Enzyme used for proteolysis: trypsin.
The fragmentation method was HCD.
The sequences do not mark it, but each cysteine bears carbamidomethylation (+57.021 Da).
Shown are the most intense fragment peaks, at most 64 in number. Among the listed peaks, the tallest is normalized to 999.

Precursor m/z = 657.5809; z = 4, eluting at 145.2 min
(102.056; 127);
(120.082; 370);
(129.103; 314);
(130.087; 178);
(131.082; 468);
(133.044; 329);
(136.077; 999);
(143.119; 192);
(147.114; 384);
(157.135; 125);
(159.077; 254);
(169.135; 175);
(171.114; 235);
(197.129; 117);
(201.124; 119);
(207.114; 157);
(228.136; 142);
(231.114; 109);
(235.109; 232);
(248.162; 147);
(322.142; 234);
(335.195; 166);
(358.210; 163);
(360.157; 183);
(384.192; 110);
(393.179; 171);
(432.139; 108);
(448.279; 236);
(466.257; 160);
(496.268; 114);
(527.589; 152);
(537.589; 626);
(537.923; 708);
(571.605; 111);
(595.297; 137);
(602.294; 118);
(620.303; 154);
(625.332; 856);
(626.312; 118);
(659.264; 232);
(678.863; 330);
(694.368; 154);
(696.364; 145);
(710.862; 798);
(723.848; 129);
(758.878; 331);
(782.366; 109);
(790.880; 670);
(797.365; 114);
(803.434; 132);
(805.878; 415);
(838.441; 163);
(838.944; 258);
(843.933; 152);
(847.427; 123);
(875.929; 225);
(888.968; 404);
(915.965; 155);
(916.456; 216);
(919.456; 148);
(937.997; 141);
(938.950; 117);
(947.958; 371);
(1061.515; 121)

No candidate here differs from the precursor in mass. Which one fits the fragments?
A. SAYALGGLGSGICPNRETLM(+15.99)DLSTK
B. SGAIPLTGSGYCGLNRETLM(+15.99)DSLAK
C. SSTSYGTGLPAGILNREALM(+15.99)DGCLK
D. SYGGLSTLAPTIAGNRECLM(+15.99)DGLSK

Choice A (SAYALGGLGSGICPNRETLM(+15.99)DLSTK).

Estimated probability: 99%
Peak annotations: imm(E) (102.056), y1-H2O (129.103), y1-NH3 (130.087), a2 (131.082), imm(C(cam)) (133.044), imm(Y) (136.077), internal-LG-CO (143.119), y1 (147.114), b2 (159.077), internal-LG (171.114), internal-LS (201.124), internal-AY-CO (207.114), internal-LGG (228.136), internal-AY (235.109), y2 (248.162), b3 (322.142), y3 (335.195), b4 (393.179), y4 (448.279), y13+++ (527.589), b7-H2O (602.294), b7 (620.303), y12-CH4SO++ (678.863), y12++ (710.862), y13-CH4SO++ (758.878), y13-NH3++ (782.366), y13++ (790.880), y15-CH4SO++ (843.933), y14++ (847.427), y15++ (875.929), y17-CH4SO++ (915.965), b11-H2O (916.456), y16++ (919.456), y17-H2O++ (938.950), y17++ (947.958), y20++ (1061.515)